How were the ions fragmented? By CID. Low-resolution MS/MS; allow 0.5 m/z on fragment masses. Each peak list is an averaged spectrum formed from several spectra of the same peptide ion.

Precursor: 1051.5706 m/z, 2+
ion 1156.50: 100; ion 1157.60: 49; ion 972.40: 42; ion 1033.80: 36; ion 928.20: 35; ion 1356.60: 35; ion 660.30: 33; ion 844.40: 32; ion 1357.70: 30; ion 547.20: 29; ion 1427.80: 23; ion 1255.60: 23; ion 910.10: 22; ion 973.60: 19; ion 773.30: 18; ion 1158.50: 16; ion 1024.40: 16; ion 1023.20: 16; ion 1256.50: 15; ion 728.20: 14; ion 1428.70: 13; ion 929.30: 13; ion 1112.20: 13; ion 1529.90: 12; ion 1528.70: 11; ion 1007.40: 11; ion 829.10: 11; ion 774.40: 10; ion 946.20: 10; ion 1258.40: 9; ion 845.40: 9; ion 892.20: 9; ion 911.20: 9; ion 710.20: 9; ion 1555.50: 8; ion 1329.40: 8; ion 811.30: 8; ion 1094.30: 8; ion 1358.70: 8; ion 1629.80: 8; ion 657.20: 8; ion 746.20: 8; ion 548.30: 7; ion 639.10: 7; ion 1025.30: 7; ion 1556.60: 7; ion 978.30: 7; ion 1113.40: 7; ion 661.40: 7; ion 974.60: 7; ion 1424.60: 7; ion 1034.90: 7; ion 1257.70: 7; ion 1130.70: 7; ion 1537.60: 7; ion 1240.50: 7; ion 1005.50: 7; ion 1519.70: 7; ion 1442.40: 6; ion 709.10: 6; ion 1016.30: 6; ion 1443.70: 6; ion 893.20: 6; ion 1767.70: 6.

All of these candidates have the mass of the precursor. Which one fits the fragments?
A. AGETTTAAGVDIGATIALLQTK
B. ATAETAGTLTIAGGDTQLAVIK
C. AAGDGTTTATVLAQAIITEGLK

C
Count of matched b and y ions: 2 for A, 2 for B and 19 for C.

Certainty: 0.99
Interpreted peaks: [(1156.50, "y11"), (1157.60, "y11 13C"), (972.40, "y9"), (928.20, "b11-H2O"), (1356.60, "y13"), (660.30, "y6"), (844.40, "y8"), (1357.70, "y13 13C"), (547.20, "y5"), (1427.80, "y14"), (1255.60, "y12"), (973.60, "y9 13C"), (773.30, "y7"), (1256.50, "y12 13C"), (728.20, "b9-H2O"), (1428.70, "y14 13C"), (929.30, "b11-H2O 13C"), (1528.70, "y15"), (829.10, "b10-H2O"), (774.40, "y7 13C"), (946.20, "b11"), (1258.40, "b14"), (845.40, "y8 13C"), (1329.40, "b15"), (1629.80, "y16"), (657.20, "b8-H2O"), (746.20, "b9"), (548.30, "y5 13C"), (661.40, "y6 13C"), (1424.60, "b16-H2O"), (1537.60, "b17-H2O"), (1240.50, "b14-H2O"), (1767.70, "b19-H2O")]